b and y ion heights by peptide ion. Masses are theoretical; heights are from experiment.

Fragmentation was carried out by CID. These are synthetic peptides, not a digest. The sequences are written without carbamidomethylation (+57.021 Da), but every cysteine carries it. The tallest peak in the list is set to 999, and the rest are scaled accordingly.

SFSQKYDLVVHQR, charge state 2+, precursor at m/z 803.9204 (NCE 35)
1432.722  110 = b12, 1372.733  40 = y11, 1304.663  110 = b11, 1285.701  20 = y10, 1167.604  180 = b10, 1157.643  220 = y9,
1068.536  210 = b9, 1029.548  999 = y8, 969.468  100 = b8, 866.484  529 = y7, 856.384  380 = b7, 760.404  190 = y12 2+,
751.457  629 = y6, 741.357  240 = b6, 716.865  30 = b12 2+, 686.870  470 = y11 2+, 652.835  270 = b11 2+, 643.354  40 = y10 2+,
638.373  310 = y5, 584.306  30 = b10 2+, 579.325  130 = y9 2+, 578.293  80 = b5, 539.305  559 = y4, 534.772  20 = b9 2+,
515.277  10 = y8 2+, 485.237  10 = b8 2+, 450.198  70 = b4, 440.236  450 = y3, 428.695  20 = b7 2+, 376.232  30 = y6 2+,
371.182  10 = b6 2+, 322.140  40 = b3, 303.178  100 = y2, 235.108  40 = b2

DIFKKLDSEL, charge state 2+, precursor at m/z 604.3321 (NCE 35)
1076.562  40 = b9, 979.546  410 = y8, 947.520  70 = b8, 860.488  340 = b7, 832.477  340 = y7, 745.461  170 = b6,
704.383  310 = y6, 632.377  130 = b5, 576.288  130 = y5, 546.819  529 = y9 2+, 538.785  160 = b9 2+, 504.282  20 = b4,
490.277  999 = y8 2+, 474.263  20 = b8 2+, 463.203  30 = y4, 430.747  30 = b7 2+, 416.742  50 = y7 2+, 376.187  60 = b3,
348.177  70 = y3, 261.145  30 = y2, 229.118  140 = b2

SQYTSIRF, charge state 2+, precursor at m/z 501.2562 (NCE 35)
836.426  110 = b7, 786.414  999 = y6, 680.325  40 = b6, 623.351  420 = y5, 567.241  20 = b5, 522.303  160 = y4,
480.209  120 = b4, 457.740  60 = y7 2+, 435.271  100 = y3, 418.717  300 = b7 2+, 393.711  20 = y6 2+, 379.161  160 = b3,
322.187  100 = y2, 216.098  390 = b2, 166.086  30 = y1

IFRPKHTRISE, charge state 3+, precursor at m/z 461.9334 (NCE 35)
742.384  204 = y6, 642.409  999 = b5, 635.854  537 = y10 2+, 618.870  97 = b10 2+, 605.325  483 = y5, 575.354  32 = b9 2+,
562.320  226 = y9 2+, 518.812  54 = b8 2+, 504.278  64 = y4, 484.270  43 = y8 2+, 440.761  64 = b7 2+, 417.261  118 = b3,
390.237  64 = b6 2+, 371.696  881 = y6 2+, 321.708  183 = b5 2+, 261.160  43 = b2, 235.092  21 = y2, 148.060  21 = y1

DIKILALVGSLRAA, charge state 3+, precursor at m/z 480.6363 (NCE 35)
923.592  10 = b9, 866.571  60 = b8, 767.503  500 = b7, 675.927  110 = b13 2+, 673.399  60 = y7, 654.419  130 = b6,
640.408  280 = b12 2+, 606.395  30 = y12 2+, 583.381  40 = b5, 574.331  799 = y6, 562.358  70 = b11 2+, 517.309  200 = y5,
505.816  100 = b10 2+, 485.806  10 = y10 2+, 470.297  30 = b4, 462.300  839 = b9 2+, 433.789  999 = b8 2+, 430.277  170 = y4,
429.264  40 = y9 2+, 393.745  70 = y8 2+, 384.255  180 = b7 2+, 357.213  40 = b3, 337.203  150 = y7 2+, 317.193  90 = y3,
287.669  90 = y6 2+, 259.158  20 = y5 2+, 229.118  30 = b2

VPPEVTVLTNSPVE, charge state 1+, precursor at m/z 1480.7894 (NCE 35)
1381.721  211 = y13, 1333.736  677 = b13, 1284.668  166 = y12, 1234.668  89 = b12, 1137.615  999 = b11, 1058.573  55 = y10,
1050.583  511 = b10, 959.504  67 = y9, 936.540  144 = b9, 858.457  55 = y8, 835.492  644 = b8, 759.388  178 = y7,
722.408  400 = b7, 646.304  22 = y6, 623.340  278 = b6, 522.292  33 = b5, 423.224  144 = b4

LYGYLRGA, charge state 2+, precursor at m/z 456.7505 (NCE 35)
799.410  50 = y7, 766.425  20 = b6, 636.346  999 = y6, 610.324  10 = b5, 579.325  50 = y5, 497.239  30 = b4,
416.262  120 = y4, 412.227  60 = b7 2+, 400.208  40 = y7 2+, 383.716  30 = b6 2+, 334.176  40 = b3, 303.178  30 = y3,
277.155  270 = b2

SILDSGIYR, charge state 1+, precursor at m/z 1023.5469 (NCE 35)
710.347  30 = y6, 686.372  10 = b7, 595.320  999 = y5, 573.288  20 = b6, 508.288  20 = y4, 338.182  10 = y2

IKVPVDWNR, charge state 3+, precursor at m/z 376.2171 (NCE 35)
786.389  28 = y6, 689.337  14 = y5, 652.403  111 = b6, 590.268  971 = y4, 537.376  166 = b5, 507.280  999 = y8 2+,
476.766  153 = b8 2+, 475.241  708 = y3, 443.233  791 = y7 2+, 438.307  180 = b4, 419.745  83 = b7 2+, 393.698  139 = y6 2+,
341.255  55 = b3, 326.705  708 = b6 2+, 295.638  416 = y4 2+, 289.162  347 = y2, 269.192  194 = b5 2+, 242.186  166 = b2,
238.124  194 = y3 2+, 219.657  42 = b4 2+, 175.119  28 = y1

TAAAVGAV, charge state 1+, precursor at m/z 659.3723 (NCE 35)
542.293  999 = b7, 487.287  130 = y6, 471.256  190 = b6, 416.250  80 = y5, 414.235  549 = b5, 345.213  100 = y4,
315.166  140 = b4, 244.129  20 = b3

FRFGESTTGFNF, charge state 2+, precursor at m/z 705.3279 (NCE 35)
1244.569  60 = b11, 1130.526  999 = b10, 1106.479  230 = y10, 983.458  310 = b9, 959.411  40 = y9, 926.437  500 = b8,
902.389  20 = y8, 825.389  410 = b7, 773.346  190 = y7, 724.341  180 = b6, 686.314  100 = y6, 637.309  519 = b5,
631.794  50 = y11 2+, 622.788  889 = b11 2+, 585.267  250 = y5, 565.767  150 = b10 2+, 508.267  60 = b4, 492.233  40 = b9 2+,
484.219  90 = y4, 463.722  10 = b8 2+, 451.245  70 = b3, 427.198  90 = y3, 304.177  200 = b2, 280.129  360 = y2

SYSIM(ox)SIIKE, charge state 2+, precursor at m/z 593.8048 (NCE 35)
1039.549  250 = b9, 936.507  999 = y8, 911.454  529 = b8, 849.475  160 = y7, 798.370  130 = b7, 736.391  280 = y6,
685.286  20 = b6, 598.254  40 = b5, 550.289  40 = y9 2+, 520.278  240 = b9 2+, 502.324  60 = y4, 468.757  140 = y8 2+,
451.219  40 = b4, 389.239  280 = y3, 338.135  70 = b3, 276.155  619 = y2, 251.103  250 = b2

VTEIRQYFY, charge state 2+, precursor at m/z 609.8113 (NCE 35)
1119.547  30 = y8, 1037.542  679 = b8, 1018.499  280 = y7, 890.473  779 = b7, 889.457  120 = y6, 776.373  210 = y5,
727.410  140 = b6, 620.271  50 = y4, 599.351  100 = b5, 560.277  80 = y8 2+, 519.274  999 = b8 2+, 492.213  60 = y3,
445.740  100 = b7 2+, 443.250  40 = b4, 330.166  100 = b3, 329.150  440 = y2, 201.123  50 = b2, 182.081  110 = y1

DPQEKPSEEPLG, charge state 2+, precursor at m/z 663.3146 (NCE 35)
1113.542  30 = y10, 1040.453  599 = b9, 985.484  90 = y9, 911.411  160 = b8, 856.441  180 = y8, 782.368  40 = b7,
728.346  250 = y7, 695.336  30 = b6, 631.293  130 = y6, 625.799  999 = b11 2+, 605.801  290 = y11 2+, 598.283  190 = b5,
569.257  410 = b10 2+, 557.275  120 = y10 2+, 544.261  20 = y5, 520.730  30 = b9 2+, 493.245  30 = y9 2+, 470.188  170 = b4,
456.209  20 = b8 2+, 428.724  40 = y8 2+, 415.219  60 = y4, 391.688  10 = b7 2+, 341.146  40 = b3, 286.176  250 = y3,
213.087  10 = b2